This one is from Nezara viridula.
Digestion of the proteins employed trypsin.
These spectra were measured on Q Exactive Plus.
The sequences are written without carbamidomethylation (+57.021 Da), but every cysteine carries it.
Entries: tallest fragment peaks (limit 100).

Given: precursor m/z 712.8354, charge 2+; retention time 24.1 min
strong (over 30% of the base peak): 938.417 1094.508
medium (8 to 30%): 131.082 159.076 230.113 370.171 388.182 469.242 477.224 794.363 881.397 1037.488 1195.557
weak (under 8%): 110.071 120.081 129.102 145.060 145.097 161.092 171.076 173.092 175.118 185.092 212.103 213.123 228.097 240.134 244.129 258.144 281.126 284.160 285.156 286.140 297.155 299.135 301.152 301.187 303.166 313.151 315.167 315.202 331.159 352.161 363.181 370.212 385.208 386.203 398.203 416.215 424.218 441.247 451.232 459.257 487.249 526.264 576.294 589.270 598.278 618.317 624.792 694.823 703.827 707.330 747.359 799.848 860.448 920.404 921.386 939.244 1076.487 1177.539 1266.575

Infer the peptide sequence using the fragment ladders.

The neutral mass of the precursor (m/z 712.8354, 2+) is 1423.656 Da.

y ladder, read from the C-terminal end, beginning with water plus a proton (19.018):
y1 175.118: +156.100 = R
y3 363.181: +188.063 = a gap that could be G + M, or S + T
y4 477.224: +114.043 = N
y5 576.294: +99.070 = V
y6 707.330: +131.036 = M
y7 794.363: +87.033 = S
y8 881.397: +87.034 = S
y9 938.417: +57.020 = G
y10 1037.488: +99.071 = V
y11 1094.508: +57.020 = G
y12 1195.557: +101.049 = T
y13 1266.575: +71.018 = A
Gap from the last y ion to MH+: 158.09 = a gap that could be A + S, or G + T

b ions read from the N-terminal end; the starting point is a proton (1.007):
b2 159.076: +158.069 = a gap that could be A + S, or G + T
b3 230.113: +71.037 = A
b4 331.159: +101.046 = T
b5 388.182: +57.023 = G
b6 487.249: +99.067 = V

Reading, N- to C-terminus: <gap 158.069>ATGVGSSMVN<gap 188.063>R (unresolved stretches are given as masses).

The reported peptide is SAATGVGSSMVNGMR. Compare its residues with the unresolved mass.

SA weighs 158.069, for the gap of 158.069.
GM weighs 188.062, for the gap of 188.063.
Calculated mass 1423.655 Da; observed 1423.656 Da.

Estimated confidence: 0.99
Peak annotations: 175.118 -> y1, 363.181 -> y3, 477.224 -> y4, 576.294 -> y5, 707.330 -> y6, 794.363 -> y7, 881.397 -> y8, 938.417 -> y9, 1037.488 -> y10, 1094.508 -> y11, 1195.557 -> y12, 598.278 -> y12^2+, 1266.575 -> y13, 159.076 -> b2, 230.113 -> b3, 331.159 -> b4, 388.182 -> b5, 487.249 -> b6, 920.404 -> y9-18, 921.386 -> y9-17, 1076.487 -> y11-18, 1177.539 -> y12-18, 589.270 -> y12-18^2+, 624.792 -> y13-18^2+, 212.103 -> b3-18, 313.151 -> b4-18, 370.171 -> b5-18, 469.242 -> b6-18, 526.264 -> b7-18, 131.082 -> a2, 303.166 -> a4, 459.257 -> a6, 703.827 -> parent-18^2+, 145.060 -> internal GS, 145.097 -> internal AT-28, 173.092 -> internal AT, 240.134 -> internal TGV-18, 244.129 -> internal AAT, 258.144 -> internal TGV, 301.152 -> internal AATG, 315.167 -> internal TGVG